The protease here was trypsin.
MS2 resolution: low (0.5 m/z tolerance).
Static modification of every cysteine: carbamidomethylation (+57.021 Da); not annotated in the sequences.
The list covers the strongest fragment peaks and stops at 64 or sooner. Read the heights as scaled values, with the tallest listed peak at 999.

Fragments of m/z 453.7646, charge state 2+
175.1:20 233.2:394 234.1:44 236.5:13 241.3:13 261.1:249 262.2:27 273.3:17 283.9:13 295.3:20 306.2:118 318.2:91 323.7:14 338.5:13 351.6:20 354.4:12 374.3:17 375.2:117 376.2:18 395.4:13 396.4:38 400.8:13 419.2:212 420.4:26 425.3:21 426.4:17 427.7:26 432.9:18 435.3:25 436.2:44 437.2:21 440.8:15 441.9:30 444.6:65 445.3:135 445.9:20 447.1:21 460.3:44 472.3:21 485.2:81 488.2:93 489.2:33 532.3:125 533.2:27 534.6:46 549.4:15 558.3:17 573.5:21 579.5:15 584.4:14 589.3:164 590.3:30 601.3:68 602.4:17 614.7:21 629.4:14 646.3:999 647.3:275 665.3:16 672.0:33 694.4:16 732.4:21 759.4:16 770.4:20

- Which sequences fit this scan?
  FINILMR (confidence 0.99)

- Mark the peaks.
  y1 = 175.1; y2 = 306.2; y3 = 419.2; y4 = 532.3; y5 = 646.3; b2 = 261.1; b3 = 375.2; b4 = 488.2; b5 = 601.3; b6 = 732.4; a2 = 233.2; a4 = 460.3; b3 isotope = 376.2; y3 isotope = 420.4; b4 isotope = 489.2; y4 isotope = 533.2; b5 isotope = 602.4; y5 isotope = 647.3

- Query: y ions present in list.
  y1, y2, y3, y4 and y5.